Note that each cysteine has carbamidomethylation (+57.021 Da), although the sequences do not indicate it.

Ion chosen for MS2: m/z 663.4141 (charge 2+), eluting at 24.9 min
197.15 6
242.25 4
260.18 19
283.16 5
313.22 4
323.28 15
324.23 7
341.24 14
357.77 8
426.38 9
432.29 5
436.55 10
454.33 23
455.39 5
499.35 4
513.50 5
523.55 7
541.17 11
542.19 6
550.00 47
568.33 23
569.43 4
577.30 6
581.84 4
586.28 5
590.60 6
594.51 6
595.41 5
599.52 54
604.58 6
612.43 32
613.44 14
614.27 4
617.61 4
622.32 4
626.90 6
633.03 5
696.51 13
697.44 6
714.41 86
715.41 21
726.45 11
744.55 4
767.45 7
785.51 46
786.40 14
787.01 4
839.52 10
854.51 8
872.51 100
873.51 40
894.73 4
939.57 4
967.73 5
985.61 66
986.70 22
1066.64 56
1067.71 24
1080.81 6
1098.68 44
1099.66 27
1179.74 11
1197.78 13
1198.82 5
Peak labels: y2-H2O at 242.25, y2 at 260.18, a3 at 313.22, b3-H2O at 323.28, b3 at 341.24, y7++ at 357.77, a4 at 426.38, y4 at 432.29, b4 at 454.33, b4 isotope at 455.39, a5 at 513.50, y11++ at 550.00, b6-H2O at 594.51, y12++ at 599.52, b6 at 612.43, b6 isotope at 613.44, y7-H2O at 696.51, y7 at 714.41, y7 isotope at 715.41, y8-H2O at 767.45, y8 at 785.51, y8 isotope at 786.40, y9-H2O at 854.51, y9 at 872.51, y9 isotope at 873.51, b9 at 894.73, y10 at 985.61, y10 isotope at 986.70, b11 at 1066.64, b11 isotope at 1067.71, y11 at 1098.68, y11 isotope at 1099.66, b12 at 1179.74, y12 at 1197.78, y12 isotope at 1198.82
Interpretation: KVIISAPGKGDLK
Confidence: 99%
Mods: none; Molecular formula: C60H108N16O17; Calculated mass: 1324.8078 Da; Precursor mass error: +4.4 ppm; Bond coverage: 9 of 12; From protein: Glyceraldehyde-3-phosphate dehydrogenase (gapC, Q43311); Neutral mass: 1324.814 Da

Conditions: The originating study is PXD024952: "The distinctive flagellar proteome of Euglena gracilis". The sample comes from Euglena gracilis. Recorded for this sample: strain: Z1; medium: Hutner's medium; material: flagellar fraction. Cleaved with trypsin. Which instrument and fragmentation? LTQ Orbitrap Velos and CID. Fragments were measured at unit resolution, so match them within 0.5 m/z.